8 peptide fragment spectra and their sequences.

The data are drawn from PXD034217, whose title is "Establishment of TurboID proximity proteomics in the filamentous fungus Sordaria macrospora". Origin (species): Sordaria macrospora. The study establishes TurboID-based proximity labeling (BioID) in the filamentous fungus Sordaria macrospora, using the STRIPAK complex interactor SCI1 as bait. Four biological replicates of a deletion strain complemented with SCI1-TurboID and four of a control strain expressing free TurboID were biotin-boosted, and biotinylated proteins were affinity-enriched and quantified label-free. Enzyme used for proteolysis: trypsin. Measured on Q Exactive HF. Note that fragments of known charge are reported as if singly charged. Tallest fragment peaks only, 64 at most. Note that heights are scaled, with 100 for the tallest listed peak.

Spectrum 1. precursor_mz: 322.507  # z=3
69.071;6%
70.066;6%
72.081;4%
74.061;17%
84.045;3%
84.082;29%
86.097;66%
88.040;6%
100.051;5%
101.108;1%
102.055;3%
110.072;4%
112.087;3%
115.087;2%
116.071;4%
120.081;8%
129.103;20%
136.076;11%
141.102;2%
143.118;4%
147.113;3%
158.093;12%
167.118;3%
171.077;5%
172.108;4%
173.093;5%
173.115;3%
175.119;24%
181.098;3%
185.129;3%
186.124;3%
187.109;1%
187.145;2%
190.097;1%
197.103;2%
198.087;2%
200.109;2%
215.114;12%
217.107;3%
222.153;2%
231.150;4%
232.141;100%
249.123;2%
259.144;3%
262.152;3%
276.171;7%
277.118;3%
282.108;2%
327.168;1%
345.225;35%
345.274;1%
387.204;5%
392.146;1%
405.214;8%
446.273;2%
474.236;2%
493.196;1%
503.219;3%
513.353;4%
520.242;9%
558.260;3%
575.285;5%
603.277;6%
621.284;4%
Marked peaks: imm(T) = 74.061 | imm(E-H2O) = 84.045 | imm(K-NH3) = 84.082 | imm(L/I) = 86.097 | imm(D) = 88.040 | a1 = 101.108 | imm(E) = 102.055 | imm(R-NH3) = 112.087 | imm(F) = 120.081 | y1-NH3 = 158.093 | y3++ = 173.115 | y1 = 175.119 | y2-NH3 = 215.114 | y2 = 232.141 | internal FE-CO = 249.123 | b2-NH3 = 259.144 | b2 = 276.171 | internal FE = 277.118 | y3 = 345.225 | b3-H2O = 387.204 | internal FED = 392.146 | b3 = 405.214 | y4 = 446.273 | internal FEDT = 493.196 | b4-NH3 = 503.219 | b4 = 520.242 | b5-H2O = 603.277 | b5 = 621.284
Suggested sequence: KFEDTIGR - confident
Taxon: Sordaria macrospora

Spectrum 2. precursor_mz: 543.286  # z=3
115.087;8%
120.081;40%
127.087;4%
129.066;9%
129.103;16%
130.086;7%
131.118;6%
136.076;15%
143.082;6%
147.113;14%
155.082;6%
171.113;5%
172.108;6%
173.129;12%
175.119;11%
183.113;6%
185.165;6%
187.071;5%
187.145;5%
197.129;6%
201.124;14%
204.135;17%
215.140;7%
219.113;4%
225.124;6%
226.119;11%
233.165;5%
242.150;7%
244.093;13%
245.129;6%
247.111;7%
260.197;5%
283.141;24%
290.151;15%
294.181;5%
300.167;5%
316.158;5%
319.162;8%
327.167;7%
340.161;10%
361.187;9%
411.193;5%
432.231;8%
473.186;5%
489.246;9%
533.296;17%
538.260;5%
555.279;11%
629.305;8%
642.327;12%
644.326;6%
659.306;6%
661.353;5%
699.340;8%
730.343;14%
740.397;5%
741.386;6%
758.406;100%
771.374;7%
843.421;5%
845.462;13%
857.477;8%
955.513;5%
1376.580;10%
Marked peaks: a2 = 115.087 | imm(F) = 120.081 | internal GP-CO = 127.087 | internal AG = 129.066 | y1-H2O = 129.103 | y1-NH3 = 130.086 | b2 = 143.082 | y1 = 147.113 | internal GP = 155.082 | internal TL-CO = 187.145 | internal VP = 197.129 | y2 = 204.135 | internal TL = 215.140 | internal AF = 219.113 | internal PQ = 226.119 | internal PGQ = 283.141 | b3 = 290.151 | y3 = 319.162 | internal PQT = 327.167 | internal GPGQ = 340.161 | b4 = 361.187 | b6 = 489.246 | y5 = 533.296 | internal PQTLD = 555.279 | y6-NH3 = 644.326 | y6 = 661.353 | y7-H2O = 740.397 | y7-NH3 = 741.386 | y7 = 758.406 | b9 = 771.374 | y8 = 857.477
Suggested sequence: AAFAAGPGQVPQTLDGK - confident
Taxon: Sordaria macrospora

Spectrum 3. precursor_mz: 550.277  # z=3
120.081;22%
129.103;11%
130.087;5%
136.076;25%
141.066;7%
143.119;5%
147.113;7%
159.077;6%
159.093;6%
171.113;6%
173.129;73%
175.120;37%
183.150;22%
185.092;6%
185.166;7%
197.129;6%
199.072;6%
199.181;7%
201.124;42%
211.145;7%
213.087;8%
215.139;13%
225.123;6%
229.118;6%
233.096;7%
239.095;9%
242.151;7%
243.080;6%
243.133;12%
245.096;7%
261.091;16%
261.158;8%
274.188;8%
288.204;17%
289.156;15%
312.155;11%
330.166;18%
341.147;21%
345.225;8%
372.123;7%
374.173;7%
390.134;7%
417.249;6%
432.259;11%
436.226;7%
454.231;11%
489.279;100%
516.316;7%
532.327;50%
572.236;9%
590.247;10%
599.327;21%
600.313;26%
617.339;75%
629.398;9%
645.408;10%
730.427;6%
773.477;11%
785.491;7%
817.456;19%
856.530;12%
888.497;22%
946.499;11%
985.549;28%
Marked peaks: internal SA-H2O = 141.066 | internal AV-CO = 143.119 | internal SA = 159.077 | internal AV = 171.113 | a2 = 173.129 | y1 = 175.120 | b2 = 201.124 | internal LE-CO = 215.139 | internal LE-H2O = 225.123 | internal EM-CO = 233.096 | internal LQ = 242.151 | internal EM-H2O = 243.080 | internal LE = 243.133 | internal EM = 261.091 | y2 = 274.188 | b3-H2O = 312.155 | b3 = 330.166 | y3 = 345.225 | internal EME-H2O = 372.123 | internal LEM = 374.173 | internal EME = 390.134 | y4 = 432.259 | y5 = 489.279 | b5-H2O = 572.236 | b5 = 590.247 | y6-H2O = 599.327 | y6-NH3 = 600.313 | y6 = 617.339 | y7 = 730.427 | y8 = 817.456 | y9 = 946.499
Suggested sequence: SLEMELESLQGSAVR - confident
Taxon: Sordaria macrospora

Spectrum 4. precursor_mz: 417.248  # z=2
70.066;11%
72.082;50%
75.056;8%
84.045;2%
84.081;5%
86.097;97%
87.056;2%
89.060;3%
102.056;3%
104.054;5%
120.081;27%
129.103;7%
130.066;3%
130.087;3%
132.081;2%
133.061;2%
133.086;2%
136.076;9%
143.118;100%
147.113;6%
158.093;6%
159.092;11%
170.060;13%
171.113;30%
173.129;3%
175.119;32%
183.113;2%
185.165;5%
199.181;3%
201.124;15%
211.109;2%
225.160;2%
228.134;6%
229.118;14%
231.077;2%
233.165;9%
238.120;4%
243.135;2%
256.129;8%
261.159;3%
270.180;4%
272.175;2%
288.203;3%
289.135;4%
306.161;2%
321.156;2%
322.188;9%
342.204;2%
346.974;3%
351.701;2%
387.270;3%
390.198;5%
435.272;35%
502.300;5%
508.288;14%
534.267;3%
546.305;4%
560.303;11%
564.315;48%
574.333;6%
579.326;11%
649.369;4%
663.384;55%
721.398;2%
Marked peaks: imm(V) = 72.082 | imm(E-H2O) = 84.045 | imm(L/I) = 86.097 | imm(E) = 102.056 | imm(F) = 120.081 | a2 = 143.118 | y1-NH3 = 158.093 | b2 = 171.113 | y1 = 175.119 | internal VE-CO = 201.124 | internal VE-H2O = 211.109 | internal VE = 229.118 | internal LF-CO = 233.165 | internal EL = 243.135 | internal LF = 261.159 | b3 = 270.180 | y2 = 322.188 | internal IVE = 342.204 | y3 = 435.272 | y4-H2O = 546.305 | y4 = 564.315 | y5 = 663.384
Suggested sequence: GIVELFR - confident
Taxon: Sordaria macrospora

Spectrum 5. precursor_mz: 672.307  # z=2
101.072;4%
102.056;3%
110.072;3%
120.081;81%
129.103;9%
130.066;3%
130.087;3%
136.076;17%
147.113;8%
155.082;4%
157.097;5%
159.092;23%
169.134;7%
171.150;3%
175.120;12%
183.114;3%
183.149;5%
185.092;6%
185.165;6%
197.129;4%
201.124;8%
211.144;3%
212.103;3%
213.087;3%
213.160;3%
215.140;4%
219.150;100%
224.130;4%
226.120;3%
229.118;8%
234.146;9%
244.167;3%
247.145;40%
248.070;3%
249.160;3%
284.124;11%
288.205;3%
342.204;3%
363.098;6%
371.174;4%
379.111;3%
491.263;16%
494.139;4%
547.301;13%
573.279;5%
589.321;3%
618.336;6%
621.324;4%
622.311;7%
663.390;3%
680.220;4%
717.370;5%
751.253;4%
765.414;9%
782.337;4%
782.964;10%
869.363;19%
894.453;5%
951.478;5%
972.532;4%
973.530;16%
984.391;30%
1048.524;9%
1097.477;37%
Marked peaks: imm(F) = 120.081 | y1-H2O = 129.103 | y1-NH3 = 130.087 | y1 = 147.113 | imm(W) = 159.092 | internal VI-CO = 185.165 | internal ID-CO = 201.124 | internal VI = 213.160 | a2 = 219.150 | internal ID = 229.118 | y2 = 234.146 | b2 = 247.145 | internal SC[+57.0215] = 248.070 | internal DSC[+57.0215] = 363.098 | internal SC[+57.0215]M = 379.111 | y4 = 491.263 | internal DSC[+57.0215]M = 494.139 | y6 = 782.337 | y7 = 869.363 | y8 = 984.391 | y9 = 1097.477
Suggested sequence: FVIDSC[+57.0215]MWASK - confident
Taxon: Sordaria macrospora

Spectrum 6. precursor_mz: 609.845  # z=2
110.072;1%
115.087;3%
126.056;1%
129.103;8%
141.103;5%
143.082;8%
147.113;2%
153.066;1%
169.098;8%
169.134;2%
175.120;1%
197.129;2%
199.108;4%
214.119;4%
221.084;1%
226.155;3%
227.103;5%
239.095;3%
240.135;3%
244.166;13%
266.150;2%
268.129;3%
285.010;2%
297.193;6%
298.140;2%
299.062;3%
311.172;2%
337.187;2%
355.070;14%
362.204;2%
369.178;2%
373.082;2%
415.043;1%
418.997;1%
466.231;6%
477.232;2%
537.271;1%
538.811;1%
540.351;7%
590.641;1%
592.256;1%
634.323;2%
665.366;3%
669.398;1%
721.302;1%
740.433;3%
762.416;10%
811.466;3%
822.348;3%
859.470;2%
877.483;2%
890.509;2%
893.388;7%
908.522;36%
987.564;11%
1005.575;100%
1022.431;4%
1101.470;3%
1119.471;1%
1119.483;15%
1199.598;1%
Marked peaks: a2 = 115.087 | y1-H2O = 129.103 | internal AP-CO = 141.103 | b2 = 143.082 | y1 = 147.113 | internal AP = 169.098 | internal EP-CO = 199.108 | b3 = 214.119 | y2-H2O = 226.155 | internal EP = 227.103 | internal AAP = 240.135 | y2 = 244.166 | internal APP = 266.150 | internal PAK = 297.193 | internal AEP = 298.140 | b4 = 311.172 | internal AAPP = 337.187 | y7-NH3++ = 362.204 | internal PAAE = 369.178 | internal PPAAE = 466.231 | internal PAAEPA = 537.271 | y11++ = 538.811 | y5 = 540.351 | y6 = 669.398 | y7 = 740.433 | y8 = 811.466 | y9-H2O = 890.509 | y9 = 908.522 | y10-H2O = 987.564 | y10 = 1005.575
Suggested sequence: AAAPPAAEPAKPK - confident
Taxon: Sordaria macrospora

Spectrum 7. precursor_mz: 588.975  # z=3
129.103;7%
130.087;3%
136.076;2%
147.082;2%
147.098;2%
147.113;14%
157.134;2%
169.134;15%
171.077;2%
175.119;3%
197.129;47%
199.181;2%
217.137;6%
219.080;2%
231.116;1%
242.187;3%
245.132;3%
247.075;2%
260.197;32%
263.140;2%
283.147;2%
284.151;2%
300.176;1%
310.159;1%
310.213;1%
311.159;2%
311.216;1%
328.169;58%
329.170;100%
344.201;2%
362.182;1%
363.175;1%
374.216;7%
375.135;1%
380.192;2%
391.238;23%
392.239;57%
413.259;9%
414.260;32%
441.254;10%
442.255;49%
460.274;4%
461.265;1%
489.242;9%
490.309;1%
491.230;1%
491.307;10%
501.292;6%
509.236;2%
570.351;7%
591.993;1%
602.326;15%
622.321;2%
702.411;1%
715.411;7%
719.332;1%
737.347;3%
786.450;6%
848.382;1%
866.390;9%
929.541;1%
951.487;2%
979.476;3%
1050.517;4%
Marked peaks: y1 = 175.119 | b3-H2O = 362.182 | y3 = 374.216 | b3 = 380.192 | y4 = 489.242 | b4-H2O = 491.230 | b4 = 509.236 | y5 = 602.326 | b5 = 622.321 | y6 = 715.411 | b6-H2O = 719.332 | b6 = 737.347 | y7 = 786.450 | b7-H2O = 848.382 | b7 = 866.390 | b8 = 979.476 | b9 = 1050.517
Suggested sequence: ELHELDEIAILDQAR - probable
Taxon: Sordaria macrospora

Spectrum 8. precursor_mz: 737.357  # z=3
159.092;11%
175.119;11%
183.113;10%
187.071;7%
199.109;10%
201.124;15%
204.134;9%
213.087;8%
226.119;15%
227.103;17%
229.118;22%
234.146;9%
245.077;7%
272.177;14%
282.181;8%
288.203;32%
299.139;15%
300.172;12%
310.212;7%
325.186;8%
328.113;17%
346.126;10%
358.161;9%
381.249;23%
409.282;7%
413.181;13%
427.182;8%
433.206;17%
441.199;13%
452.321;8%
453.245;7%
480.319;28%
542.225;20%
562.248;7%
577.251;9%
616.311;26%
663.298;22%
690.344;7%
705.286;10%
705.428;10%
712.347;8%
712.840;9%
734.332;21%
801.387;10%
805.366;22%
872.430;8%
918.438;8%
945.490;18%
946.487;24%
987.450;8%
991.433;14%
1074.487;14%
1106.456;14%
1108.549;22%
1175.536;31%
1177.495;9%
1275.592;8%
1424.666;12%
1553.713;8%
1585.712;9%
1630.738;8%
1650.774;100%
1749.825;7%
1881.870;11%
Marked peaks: y2 = 204.134 | b3 = 282.181 | internal PIV = 310.212 | internal VPQ = 325.186 | b4 = 381.249 | internal PIVV = 409.282 | y5 = 433.206 | a5 = 452.321 | internal PQVQ = 453.245 | b5 = 480.319 | y6 = 562.248 | y7 = 663.298 | b7 = 705.428 | y8 = 734.332 | y9 = 805.366 | y11 = 991.433 | y12 = 1106.456 | y13 = 1177.495
Suggested sequence: APIVVPQVQTADGEAATEGGDGK - probable
Taxon: Sordaria macrospora